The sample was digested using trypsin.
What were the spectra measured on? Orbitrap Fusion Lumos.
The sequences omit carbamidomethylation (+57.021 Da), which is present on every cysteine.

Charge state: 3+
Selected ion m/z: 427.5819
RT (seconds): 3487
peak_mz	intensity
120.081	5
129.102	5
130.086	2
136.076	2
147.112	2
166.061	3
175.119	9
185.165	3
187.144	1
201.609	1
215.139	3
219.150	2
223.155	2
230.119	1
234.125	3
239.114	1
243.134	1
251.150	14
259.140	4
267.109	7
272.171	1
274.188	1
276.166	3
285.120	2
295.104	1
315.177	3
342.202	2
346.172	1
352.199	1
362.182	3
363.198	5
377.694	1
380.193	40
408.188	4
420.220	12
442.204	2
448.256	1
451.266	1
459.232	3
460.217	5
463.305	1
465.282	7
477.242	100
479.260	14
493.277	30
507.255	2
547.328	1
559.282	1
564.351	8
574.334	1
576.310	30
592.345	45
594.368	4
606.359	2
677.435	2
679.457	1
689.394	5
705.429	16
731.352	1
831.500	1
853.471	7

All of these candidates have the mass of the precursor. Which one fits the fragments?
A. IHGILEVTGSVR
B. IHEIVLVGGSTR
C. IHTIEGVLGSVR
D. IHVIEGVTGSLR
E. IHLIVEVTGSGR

It is B, IHEIVLVGGSTR. b and y ions matched in the spectrum: 3 for A, 12 for B, 5 for C, 5 for D and 5 for E.

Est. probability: 99%
Peaks accounted for:
175.12  y1 +R
276.17  y2 +T
363.20  y3 +S
420.22  y4 +G
477.24  y5 +G
576.31  y6 +V
689.39  y7 +L
251.15  b2 +IH
380.19  b3 +E
493.28  b4 +I
592.35  b5 +V
705.43  b6 +L
259.14  y2-NH3
346.17  y3-NH3
201.61  y4-H2O^2
459.23  y5-H2O
460.22  y5-NH3
230.12  y5-H2O^2
559.28  y6-NH3
362.18  b3-H2O
574.33  b5-H2O
223.16  a2
352.20  a3
465.28  a4
564.35  a5
677.44  a6
215.14  EI-CO internal
239.11  HE-CO internal
243.13  EI internal
267.11  HE internal
342.20  EIV internal
479.26  HEIV internal